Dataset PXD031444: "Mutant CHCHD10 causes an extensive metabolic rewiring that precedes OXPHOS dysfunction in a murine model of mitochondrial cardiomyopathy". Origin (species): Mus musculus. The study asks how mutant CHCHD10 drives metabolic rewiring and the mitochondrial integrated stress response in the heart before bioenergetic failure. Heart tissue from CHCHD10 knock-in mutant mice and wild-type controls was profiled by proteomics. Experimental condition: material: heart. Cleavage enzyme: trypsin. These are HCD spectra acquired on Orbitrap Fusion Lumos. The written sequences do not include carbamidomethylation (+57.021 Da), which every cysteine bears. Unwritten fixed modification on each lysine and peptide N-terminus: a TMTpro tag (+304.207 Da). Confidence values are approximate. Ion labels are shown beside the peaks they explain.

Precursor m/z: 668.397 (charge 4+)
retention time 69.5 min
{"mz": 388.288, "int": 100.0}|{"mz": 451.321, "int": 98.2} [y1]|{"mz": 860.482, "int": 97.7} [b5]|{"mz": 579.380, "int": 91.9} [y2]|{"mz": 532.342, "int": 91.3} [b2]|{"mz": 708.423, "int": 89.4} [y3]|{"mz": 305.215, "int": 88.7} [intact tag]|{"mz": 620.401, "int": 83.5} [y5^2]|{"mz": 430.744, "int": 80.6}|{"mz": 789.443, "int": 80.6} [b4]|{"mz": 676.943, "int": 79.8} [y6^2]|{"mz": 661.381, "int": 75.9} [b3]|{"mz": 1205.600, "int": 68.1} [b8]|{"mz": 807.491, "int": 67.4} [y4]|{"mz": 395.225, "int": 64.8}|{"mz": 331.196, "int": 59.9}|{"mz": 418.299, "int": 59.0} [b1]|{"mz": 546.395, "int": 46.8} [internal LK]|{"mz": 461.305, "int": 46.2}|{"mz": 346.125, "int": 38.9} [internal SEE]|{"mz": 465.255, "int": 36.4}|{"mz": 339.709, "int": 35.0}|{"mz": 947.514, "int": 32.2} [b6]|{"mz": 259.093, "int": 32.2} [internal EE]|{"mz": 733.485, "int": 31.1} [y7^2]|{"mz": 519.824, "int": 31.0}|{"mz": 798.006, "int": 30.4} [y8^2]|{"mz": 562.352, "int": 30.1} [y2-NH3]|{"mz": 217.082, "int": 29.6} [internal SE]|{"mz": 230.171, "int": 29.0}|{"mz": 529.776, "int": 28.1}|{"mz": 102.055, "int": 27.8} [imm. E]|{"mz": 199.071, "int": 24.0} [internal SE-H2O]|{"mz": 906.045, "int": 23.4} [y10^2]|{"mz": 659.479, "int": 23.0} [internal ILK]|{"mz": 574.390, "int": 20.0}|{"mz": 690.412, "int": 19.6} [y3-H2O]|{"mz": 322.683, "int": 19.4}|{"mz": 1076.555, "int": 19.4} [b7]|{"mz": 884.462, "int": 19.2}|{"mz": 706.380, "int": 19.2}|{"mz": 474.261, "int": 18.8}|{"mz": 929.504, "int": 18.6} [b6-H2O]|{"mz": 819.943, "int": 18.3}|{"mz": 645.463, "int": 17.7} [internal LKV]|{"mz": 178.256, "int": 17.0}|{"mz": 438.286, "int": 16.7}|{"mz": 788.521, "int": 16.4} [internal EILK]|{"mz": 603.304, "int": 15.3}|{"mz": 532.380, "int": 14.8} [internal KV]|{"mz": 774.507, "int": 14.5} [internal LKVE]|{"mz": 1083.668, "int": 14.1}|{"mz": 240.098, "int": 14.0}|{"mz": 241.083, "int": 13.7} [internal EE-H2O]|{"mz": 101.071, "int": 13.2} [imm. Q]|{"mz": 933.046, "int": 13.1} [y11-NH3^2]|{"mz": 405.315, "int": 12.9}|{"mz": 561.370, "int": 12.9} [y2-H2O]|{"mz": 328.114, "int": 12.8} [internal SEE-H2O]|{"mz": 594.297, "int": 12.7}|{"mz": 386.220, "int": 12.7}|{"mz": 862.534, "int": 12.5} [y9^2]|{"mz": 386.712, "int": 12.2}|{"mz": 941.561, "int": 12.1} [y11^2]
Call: LNEQASEEILKVEQK
Confidence: 0.99
Alternatives: none in contention
Mods: only the fixed ones; Theoretical neutral mass: 2669.5421 Da; Bond coverage: 14 of 14; Neutral mass: 2669.559 Da; Order not fixed by the main ion series: none